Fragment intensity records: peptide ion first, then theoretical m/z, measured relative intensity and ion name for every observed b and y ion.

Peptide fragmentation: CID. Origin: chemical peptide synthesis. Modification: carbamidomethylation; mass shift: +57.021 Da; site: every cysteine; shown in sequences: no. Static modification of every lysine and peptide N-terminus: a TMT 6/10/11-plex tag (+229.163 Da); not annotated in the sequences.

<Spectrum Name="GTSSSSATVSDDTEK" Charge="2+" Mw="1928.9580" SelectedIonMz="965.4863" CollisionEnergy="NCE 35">
<mz>376.276 388.239 475.271 505.318 562.303 606.366 649.335 721.393 728.354 736.367 807.405 822.394 836.420 908.452 923.452 1007.521 1022.520 1094.553 1123.568 1194.605 1209.580 1281.637 1324.607 1368.669 1425.654 1455.701 1542.733 1554.697 1643.781</mz>
<intensity>31 5 5 9 16 100 13 77 3 15 24 1 12 24 53 25 16 9 25 11 65 15 89 12 5 10 7 22 2</intensity>
<label>"y1" "b2" "b3" "y2" "b4" "y3" "b5" "y4" "y12(2+)" "b6" "b7" "y14(2+)" "y5" "b8" "y6" "b9" "y7" "b10" "y8" "y9" "b11" "y10" "b12" "y11" "b13" "y12" "y13" "b14" "y14"</label>
</Spectrum>

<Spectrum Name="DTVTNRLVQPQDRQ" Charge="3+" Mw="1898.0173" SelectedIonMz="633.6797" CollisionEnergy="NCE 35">
<mz>303.178 322.162 345.197 418.204 446.245 458.756 492.267 515.298 545.313 546.263 564.832 570.318 628.862 643.316 646.361 677.863 727.397 741.417 760.404 771.374 777.921 798.931 870.443 876.981 983.527 1128.657 1256.716</mz>
<intensity>18 1 15 4 4 13 1 6 9 8 19 6 1 19 4 4 6 13 3 5 34 100 10 1 6 3 1</intensity>
<label>"y2" "y5(2+)" "b1" "y3" "b2" "b6(2+)" "y8(2+)" "b7(2+)" "b3" "y4" "b8(2+)" "y9(2+)" "b9(2+)" "y5" "b4" "y11(2+)" "y12(2+)" "b11(2+)" "b5" "y6" "y13(2+)" "b12(2+)" "y7" "b13(2+)" "y8" "b8" "b9"</label>
</Spectrum>

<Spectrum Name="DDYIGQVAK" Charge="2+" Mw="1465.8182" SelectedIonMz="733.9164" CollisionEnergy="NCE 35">
<mz>345.197 376.276 447.313 460.224 546.381 623.287 674.440 736.371 793.393 844.545 921.452 1007.609 1020.520 1091.557 1122.636</mz>
<intensity>22 33 41 100 27 55 9 20 13 27 33 68 26 18 18</intensity>
<label>"b1" "y1" "y2" "b2" "y3" "b3" "y4" "b4" "b5" "y6" "b6" "y7" "b7" "b8" "y8"</label>
</Spectrum>

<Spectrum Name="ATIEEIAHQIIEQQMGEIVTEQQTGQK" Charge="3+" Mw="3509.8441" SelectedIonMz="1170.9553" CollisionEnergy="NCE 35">
<mz>376.276 504.334 515.339 524.285 547.806 561.356 574.809 611.835 644.382 662.403 668.377 724.919 745.407 773.424 773.917 789.440 790.462 839.438 853.470 886.508 903.467 917.499 918.521 957.545 967.496 983.019 1011.530 1032.017 1047.563 1076.051 1088.559 1094.604 1132.593 1145.102 1148.611 1182.128 1209.131 1222.663 1232.651 1247.679 1277.660 1297.173 1313.179 1335.747 1360.763 1361.202 1369.721 1425.231 1434.242 1448.831 1475.755 1489.806 1498.763 1504.266 1546.827 1568.295 1577.874 1677.868 1705.932 1805.927 1833.991 1933.985 1965.031</mz>
<intensity>9 4 1 2 5 14 1 23 8 18 25 9 3 19 6 22 15 4 15 10 6 54 30 22 5 35 18 4 26 100 3 10 79 7 61 18 2 8 14 43 4 29 5 14 31 30 4 24 4 17 12 7 2 5 25 37 11 15 6 3 1 4 3</intensity>
<label>"y1" "y2" "b3" "y7(2+)" "b8(2+)" "y3" "y8(2+)" "b9(2+)" "b4" "y4" "b10(2+)" "b11(2+)" "y11(2+)" "b5" "y12(2+)" "b12(2+)" "y5" "y13(2+)" "b13(2+)" "b6" "y14(2+)" "b14(2+)" "y6" "b7" "y15(2+)" "b15(2+)" "b16(2+)" "y16(2+)" "y7" "b17(2+)" "y17(2+)" "b8" "b18(2+)" "y18(2+)" "y8" "b19(2+)" "y19(2+)" "b9" "b20(2+)" "y9" "y20(2+)" "b21(2+)" "y21(2+)" "b10" "y10" "b22(2+)" "y22(2+)" "b23(2+)" "y23(2+)" "b11" "b24(2+)" "y11" "y24(2+)" "b25(2+)" "y12" "b26(2+)" "b12" "y13" "b13" "y14" "b14" "y15" "b15"</label>
</Spectrum>

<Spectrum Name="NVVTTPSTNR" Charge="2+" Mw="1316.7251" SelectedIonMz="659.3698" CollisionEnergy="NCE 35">
<mz>289.162 344.213 390.210 443.282 477.242 542.350 574.294 643.398 675.342 744.445 776.390 875.458 928.530 974.527 1029.578 1143.621</mz>
<intensity>2 61 2 78 3 63 41 32 17 61 71 100 11 47 6 18</intensity>
<label>"y2" "b1" "y3" "b2" "y4" "b3" "y5" "b4" "y6" "b5" "y7" "y8" "b7" "y9" "b8" "b9"</label>
</Spectrum>

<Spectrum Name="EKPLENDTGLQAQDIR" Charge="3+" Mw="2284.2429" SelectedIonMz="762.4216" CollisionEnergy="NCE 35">
<mz>288.203 301.666 359.213 463.807 528.329 531.289 585.350 602.326 642.864 680.329 693.387 716.471 721.898 730.384 736.871 778.440 785.397 842.470 843.468 877.988 900.490 926.608 942.017 964.026 999.531 1001.537 1055.650 1056.073 1116.564 1169.693 1230.607 1284.720 1442.789 1555.873 1569.787</mz>
<intensity>30 2 8 4 12 1 8 5 55 1 8 7 15 7 11 10 8 22 7 9 7 4 5 6 100 21 4 11 2 2 3 3 1 2 3</intensity>
<label>"y2" "y5(2+)" "b1" "b4(2+)" "b5(2+)" "y4" "b6(2+)" "y5" "b7(2+)" "y12(2+)" "b8(2+)" "b2" "b9(2+)" "y6" "y13(2+)" "b10(2+)" "y14(2+)" "b11(2+)" "y7" "b12(2+)" "y8" "b4" "b13(2+)" "y15(2+)" "b14(2+)" "y9" "b5" "b15(2+)" "y10" "b6" "y11" "b7" "b9" "b10" "y14"</label>
</Spectrum>

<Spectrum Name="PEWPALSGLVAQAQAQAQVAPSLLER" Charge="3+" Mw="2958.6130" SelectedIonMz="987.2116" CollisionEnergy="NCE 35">
<mz>417.246 456.266 530.330 542.311 606.341 617.362 641.859 642.345 714.414 739.398 741.407 785.452 805.436 810.435 840.955 884.520 890.489 923.519 947.031 975.542 1010.551 1012.579 1019.058 1067.572 1075.600 1083.616 1111.119 1159.645 1180.656 1211.674 1252.685 1279.725 1282.711 1350.762 1410.770 1478.820 1481.807 1549.858 1677.916 1748.953 1948.049</mz>
<intensity>3 5 3 2 2 3 3 11 100 3 6 66 6 6 8 12 6 22 11 8 3 11 3 5 3 11 2 2 8 8 3 17 5 6 3 5 3 5 2 2 2</intensity>
<label>"y3" "b2" "y4" "y10(2+)" "y11(2+)" "y5" "y12(2+)" "b3" "y6" "b4" "y14(2+)" "y7" "y15(2+)" "b5" "y16(2+)" "y8" "y17(2+)" "b6" "y18(2+)" "y19(2+)" "b7" "y9" "y20(2+)" "b8" "y21(2+)" "y10" "y22(2+)" "y23(2+)" "b9" "y11" "y24(2+)" "b10" "y12" "b11" "y13" "b12" "y14" "b13" "b14" "b15" "b17"</label>
</Spectrum>

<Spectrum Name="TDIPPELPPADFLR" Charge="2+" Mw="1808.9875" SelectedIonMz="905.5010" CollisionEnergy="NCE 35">
<mz>331.218 435.271 446.245 559.329 626.340 656.382 718.388 815.441 882.477 928.525 995.561 1057.568 1154.620 1251.673 1364.757 1375.731 1479.784 1635.883</mz>
<intensity>4 16 89 46 6 4 2 25 13 15 17 6 11 100 28 9 3 2</intensity>
<label>"b1" "y3" "b2" "b3" "y11(2+)" "b4" "y6" "y7" "b6" "y8" "b7" "y9" "y10" "y11" "y12" "b11" "y13" "b13"</label>
</Spectrum>

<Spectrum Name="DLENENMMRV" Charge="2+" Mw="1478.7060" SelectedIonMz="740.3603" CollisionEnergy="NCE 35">
<mz>345.197 458.281 536.268 587.324 650.311 681.821 701.367 830.409 893.397 944.452 1022.439 1075.493 1135.523 1206.533</mz>
<intensity>41 18 6 41 53 100 24 53 35 35 18 29 41 18</intensity>
<label>"b1" "b2" "y4" "b3" "y5" "b9(2+)" "b4" "b5" "y7" "b6" "y8" "b7" "y9" "b8"</label>
</Spectrum>

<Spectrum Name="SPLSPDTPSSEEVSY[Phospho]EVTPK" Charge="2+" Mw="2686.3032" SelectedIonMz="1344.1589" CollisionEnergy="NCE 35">
<mz>376.276 473.328 527.339 574.376 614.371 673.445 711.424 802.487 826.451 832.387 880.913 927.498 931.437 988.951 1037.477 1045.517 1080.993 1111.583 1132.549 1137.535 1186.061 1198.615 1231.617 1327.658 1360.660 1456.700 1489.703 1555.769 1576.734 1642.801 1663.766 1760.819 1861.867 1885.831 1976.894</mz>
<intensity>3 77 12 21 37 8 3 6 100 1 4 31 3 6 9 5 3 8 23 3 30 8 17 15 2 13 3 15 7 3 26 33 40 2 8</intensity>
<label>"y1" "y2" "b3" "y3" "b4" "y4" "b5" "y5" "b6" "y12(2+)" "y13(2+)" "b7" "y14(2+)" "y15(2+)" "y16(2+)" "y6" "y17(2+)" "b9" "y7" "y18(2+)" "y19(2+)" "b10" "y8" "b11" "y9" "b12" "y10" "b13" "y11" "b14" "y12" "y13" "y14" "b15" "y15"</label>
</Spectrum>

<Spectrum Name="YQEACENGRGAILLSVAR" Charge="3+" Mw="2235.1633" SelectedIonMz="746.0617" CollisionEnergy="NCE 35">
<mz>246.156 345.224 393.234 432.257 521.292 528.338 545.341 556.849 613.870 650.335 658.425 669.309 678.391 697.820 721.372 733.338 758.407 771.509 789.880 793.925 842.546 846.422 858.446 881.402 899.567 902.964 922.476 946.480 996.015 1010.445 1031.533 1124.488 1181.509 1337.611</mz>
<intensity>1 5 14 11 17 4 20 6 100 51 38 36 15 12 31 22 5 22 31 99 15 62 19 25 57 52 53 73 23 40 86 7 5 2</intensity>
<label>"y2" "y3" "b1" "y4" "b2" "y10(2+)" "y5" "y11(2+)" "y12(2+)" "b3" "y6" "b9(2+)" "y13(2+)" "b10(2+)" "b4" "b11(2+)" "y14(2+)" "y7" "b12(2+)" "y15(2+)" "y8" "b13(2+)" "y16(2+)" "b5" "y9" "b14(2+)" "y17(2+)" "b15(2+)" "b16(2+)" "b6" "b17(2+)" "b7" "b8" "b9"</label>
</Spectrum>

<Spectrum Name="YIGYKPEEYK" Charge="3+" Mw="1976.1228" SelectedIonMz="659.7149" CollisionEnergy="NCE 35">
<mz>376.276 393.234 447.742 506.318 539.339 542.334 563.339 590.860 626.371 668.382 707.903 719.903 726.402 736.414 792.956 797.424 801.434 894.477 1083.660</mz>
<intensity>8 24 1 16 22 100 7 3 16 17 5 39 8 57 65 3 5 60 4</intensity>
<label>"y1" "b1" "y5(2+)" "b2" "y2" "b5(2+)" "b3" "b6(2+)" "y6(2+)" "y3" "y7(2+)" "b8(2+)" "b4" "y8(2+)" "y9(2+)" "y4" "b9(2+)" "y5" "b5"</label>
</Spectrum>